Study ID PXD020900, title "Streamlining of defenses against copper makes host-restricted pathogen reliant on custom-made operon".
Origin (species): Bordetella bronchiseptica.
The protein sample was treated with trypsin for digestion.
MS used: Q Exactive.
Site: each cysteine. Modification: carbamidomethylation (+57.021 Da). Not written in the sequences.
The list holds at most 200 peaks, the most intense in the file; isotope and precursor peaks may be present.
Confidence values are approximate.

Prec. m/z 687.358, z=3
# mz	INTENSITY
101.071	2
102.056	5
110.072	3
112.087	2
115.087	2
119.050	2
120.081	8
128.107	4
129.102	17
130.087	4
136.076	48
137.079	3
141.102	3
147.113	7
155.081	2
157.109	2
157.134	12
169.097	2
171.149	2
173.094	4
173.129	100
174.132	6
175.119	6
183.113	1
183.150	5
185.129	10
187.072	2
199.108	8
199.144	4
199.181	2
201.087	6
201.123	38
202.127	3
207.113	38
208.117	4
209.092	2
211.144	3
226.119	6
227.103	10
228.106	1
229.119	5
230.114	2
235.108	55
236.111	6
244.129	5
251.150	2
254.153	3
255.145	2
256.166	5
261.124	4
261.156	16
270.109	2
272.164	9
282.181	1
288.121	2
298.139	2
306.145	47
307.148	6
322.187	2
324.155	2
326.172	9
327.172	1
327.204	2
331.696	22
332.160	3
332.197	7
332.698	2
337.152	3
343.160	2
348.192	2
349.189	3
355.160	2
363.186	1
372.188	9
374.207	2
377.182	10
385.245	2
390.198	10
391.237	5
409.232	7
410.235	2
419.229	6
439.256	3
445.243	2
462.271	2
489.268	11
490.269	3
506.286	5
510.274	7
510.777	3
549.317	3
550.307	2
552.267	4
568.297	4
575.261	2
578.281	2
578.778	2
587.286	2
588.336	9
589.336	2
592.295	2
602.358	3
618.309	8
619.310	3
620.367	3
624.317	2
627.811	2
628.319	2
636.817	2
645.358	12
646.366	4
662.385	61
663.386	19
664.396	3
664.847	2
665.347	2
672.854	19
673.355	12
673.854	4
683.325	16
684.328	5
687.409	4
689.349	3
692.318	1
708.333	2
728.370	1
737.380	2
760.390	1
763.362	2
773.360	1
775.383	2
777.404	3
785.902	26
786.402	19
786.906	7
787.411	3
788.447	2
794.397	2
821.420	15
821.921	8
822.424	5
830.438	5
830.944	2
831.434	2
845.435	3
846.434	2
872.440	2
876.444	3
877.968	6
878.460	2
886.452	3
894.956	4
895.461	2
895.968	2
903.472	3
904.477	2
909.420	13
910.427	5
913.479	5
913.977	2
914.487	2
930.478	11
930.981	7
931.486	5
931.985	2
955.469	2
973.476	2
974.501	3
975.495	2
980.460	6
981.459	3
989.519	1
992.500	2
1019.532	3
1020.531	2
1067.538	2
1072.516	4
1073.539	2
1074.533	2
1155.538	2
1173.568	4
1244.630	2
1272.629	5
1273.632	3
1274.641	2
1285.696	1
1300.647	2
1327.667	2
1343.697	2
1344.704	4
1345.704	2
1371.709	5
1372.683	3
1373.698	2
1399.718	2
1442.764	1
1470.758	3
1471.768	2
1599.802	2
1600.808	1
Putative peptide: AYAIAPEPLDLEDPRHPR (confidence 99%)
Modifications: none | Elemental formula: C92H142N26O28 | Monoisotopic mass: 2059.0487 Da | Explained intensity: 54% | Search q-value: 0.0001 | Species: Bordetella bronchiseptica | Order not shown by the fragments: A1-Y2, P8-D10, L11-E12, P14-R15
Peak assignments: 102.056 -> imm E; 110.072 -> imm H; 112.087 -> imm R-NH3; 136.076 -> imm Y; 137.079 -> imm Y 13C; 141.102 -> internal AP-CO; 157.109 -> y1-H2O; 157.134 -> internal AI-CO; 169.097 -> internal AP; 175.119 -> y1; 183.150 -> internal PL-CO; 185.129 -> internal AI; 199.108 -> internal PE-CO; 207.113 -> a2; 208.117 -> a2 13C; 209.092 -> internal PE-H2O; 211.144 -> internal PL; 227.103 -> internal PE; 228.106 -> internal PE 13C; 229.119 -> internal LD; 235.108 -> b2; 236.111 -> b2 13C; 255.145 -> y2-NH3; 256.166 -> internal AIA; 282.181 -> internal IAP; 298.139 -> internal APE; 306.145 -> b3; 307.148 -> b3 13C; 324.155 -> internal PEP; 326.172 -> internal PLD; 327.172 -> internal PLD 13C; 331.696 -> y5++; 332.197 -> y5++ 13C; 332.698 -> y5++ 13C2; 348.192 -> internal YAI; 391.237 -> a4; 409.232 -> y3; 410.235 -> y3 13C; 419.229 -> b4; 439.256 -> internal PLDL; 510.274 -> y8++; 510.777 -> y8++ 13C; 552.267 -> internal PEPLD; 568.297 -> internal PLDLE; 645.358 -> y5-NH3; 646.366 -> y5-NH3 13C; 662.385 -> y5; 663.386 -> y5 13C; 664.396 -> y5 13C2; 665.347 -> internal PEPLDL; 672.854 -> y11++; 673.355 -> y11++ 13C; 673.854 -> y11++ 13C2; 683.325 -> internal PLDLED; 684.328 -> internal PLDLED 13C; 728.370 -> y12-H2O++; 737.380 -> y12++; 760.390 -> y6-NH3; 777.404 -> y6; 785.902 -> y13++; 786.402 -> y13++ 13C; 786.906 -> y13++ 13C2; 787.411 -> y13++ 13C3; 821.420 -> y14++; 821.921 -> y14++ 13C; 822.424 -> y14++ 13C2; 877.968 -> y15++; 894.956 -> b16++; 895.461 -> b16++ 13C; 895.968 -> b16++ 13C2; 913.479 -> y16++; 913.977 -> y16++ 13C; 1019.532 -> y8; 1020.531 -> y8 13C; 1327.667 -> y11-NH3; 1344.704 -> y11; 1345.704 -> y11 13C
Probably mixed in: SLAESMRPTLGETVVVENK [z=3] - 147.113 -> y1; 201.123 -> b2; 261.156 -> y2; 390.198 -> y3; 489.268 -> y4; 588.336 -> y5; 788.447 -> y7; 973.476 -> b9; 1272.629 -> b12; 1285.696 -> y12